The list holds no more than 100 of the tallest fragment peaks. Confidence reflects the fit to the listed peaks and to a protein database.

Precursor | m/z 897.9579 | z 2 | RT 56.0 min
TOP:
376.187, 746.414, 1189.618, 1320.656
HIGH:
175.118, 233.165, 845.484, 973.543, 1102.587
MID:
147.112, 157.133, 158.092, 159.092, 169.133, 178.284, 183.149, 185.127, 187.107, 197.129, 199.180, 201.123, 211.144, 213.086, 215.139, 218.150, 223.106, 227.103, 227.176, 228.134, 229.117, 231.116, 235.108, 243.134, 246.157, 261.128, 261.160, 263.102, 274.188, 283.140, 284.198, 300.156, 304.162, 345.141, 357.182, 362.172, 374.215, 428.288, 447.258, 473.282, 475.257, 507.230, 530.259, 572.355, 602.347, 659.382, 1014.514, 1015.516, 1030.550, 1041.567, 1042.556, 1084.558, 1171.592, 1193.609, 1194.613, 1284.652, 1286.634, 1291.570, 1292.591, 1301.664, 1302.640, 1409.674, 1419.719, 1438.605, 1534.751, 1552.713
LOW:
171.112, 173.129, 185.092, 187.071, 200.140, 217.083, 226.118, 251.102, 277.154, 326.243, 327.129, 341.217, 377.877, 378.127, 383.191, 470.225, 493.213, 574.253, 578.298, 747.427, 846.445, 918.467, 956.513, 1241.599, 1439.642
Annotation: 175.118 is y1 | 246.157 is y2 | 374.215 is y3 | 473.282 is y4 | 572.355 is y5 | 659.382 is y6 | 746.414 is y7 | 845.484 is y8 | 973.543 is y9 | 1102.587 is y10 | 1189.618 is y11 | 1320.656 is y12 | 1419.719 is y13 | 1534.751 is y14 | 261.160 is b2 | 376.187 is b3 | 475.257 is b4 | 158.092 is y1-NH3 | 956.513 is y9-NH3 | 1302.640 is y12-H2O | 233.165 is a2 | 447.258 is a4 | 187.107 is internal VS | 200.140 is internal QV-CO | 217.083 is internal SE | 228.134 is internal QV | 231.116 is internal VM | 235.108 is internal FD-CO | 263.102 is internal FD | 327.129 is internal SEQ-H2O | 345.141 is internal SEQ | 362.172 is internal FDV | 493.213 is internal FDVM
Candidate: LFDVMSEQVSSVVQAR (high)
PTMs: none; Calculated monoisotopic mass: 1793.8982 Da; Mass error: +1.7 ppm; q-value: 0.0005; Order taken from the database: L1-F2

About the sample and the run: Proteins were digested with trypsin. The instrument used was Orbitrap Fusion Lumos.